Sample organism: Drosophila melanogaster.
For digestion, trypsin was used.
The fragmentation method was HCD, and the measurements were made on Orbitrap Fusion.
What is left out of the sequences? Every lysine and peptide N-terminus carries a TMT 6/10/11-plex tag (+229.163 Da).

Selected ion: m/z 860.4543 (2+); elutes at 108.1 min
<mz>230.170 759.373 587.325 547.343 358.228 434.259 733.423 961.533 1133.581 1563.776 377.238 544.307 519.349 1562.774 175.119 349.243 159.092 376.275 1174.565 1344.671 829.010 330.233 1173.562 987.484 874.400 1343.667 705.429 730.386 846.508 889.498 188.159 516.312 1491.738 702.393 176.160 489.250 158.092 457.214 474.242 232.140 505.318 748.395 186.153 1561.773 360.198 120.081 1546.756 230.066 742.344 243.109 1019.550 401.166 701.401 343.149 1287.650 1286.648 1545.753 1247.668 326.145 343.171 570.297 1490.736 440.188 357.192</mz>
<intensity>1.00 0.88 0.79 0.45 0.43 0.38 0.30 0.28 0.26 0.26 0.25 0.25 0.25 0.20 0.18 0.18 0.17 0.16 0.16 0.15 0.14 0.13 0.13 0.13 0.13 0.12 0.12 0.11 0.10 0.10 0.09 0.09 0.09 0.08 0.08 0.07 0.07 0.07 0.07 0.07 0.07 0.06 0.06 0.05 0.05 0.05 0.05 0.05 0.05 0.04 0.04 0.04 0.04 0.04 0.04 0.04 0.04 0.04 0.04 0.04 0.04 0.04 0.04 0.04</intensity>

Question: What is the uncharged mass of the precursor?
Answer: 1718.894 Da, the result of (m/z minus 1.00728) times 2.

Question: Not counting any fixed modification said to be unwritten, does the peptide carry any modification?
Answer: Modifications to report: none.

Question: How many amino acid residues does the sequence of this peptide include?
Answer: Peptide length = 13 residues.

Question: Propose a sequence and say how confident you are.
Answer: FGLWLDGDLNQGR
Conf.: confident, 99%
Other possibilities: nothing close

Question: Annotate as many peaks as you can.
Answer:
175.12: y(1)
232.14: y(2)
360.20: y(3)
474.24: y(4)
587.33: y(5)
759.37: y(7)
874.40: y(8)
987.48: y(9)
1173.56: y(10)
1286.65: y(11)
1343.67: y(12)
377.24: b(1)
434.26: b(2)
547.34: b(3)
733.42: b(4)
846.51: b(5)
961.53: b(6)
1133.58: b(8)
158.09: y(1)-NH3
343.17: y(3)-NH3
457.21: y(4)-NH3
570.30: y(5)-NH3
742.34: y(7)-NH3
349.24: a(1)
519.35: a(3)
705.43: a(4)
243.11: internal-NQ
357.19: internal-GLW
401.17: internal-LDGD
120.08: immonium F
159.09: immonium W
230.17: tag ion
1174.57: y(10) M+1
1287.65: y(11) M+1
1344.67: y(12) M+1

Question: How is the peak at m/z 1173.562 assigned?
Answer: The ion y(10) accounts for m/z 1173.562: the last 10 residues (WLDGDLNQGR), charge 1+.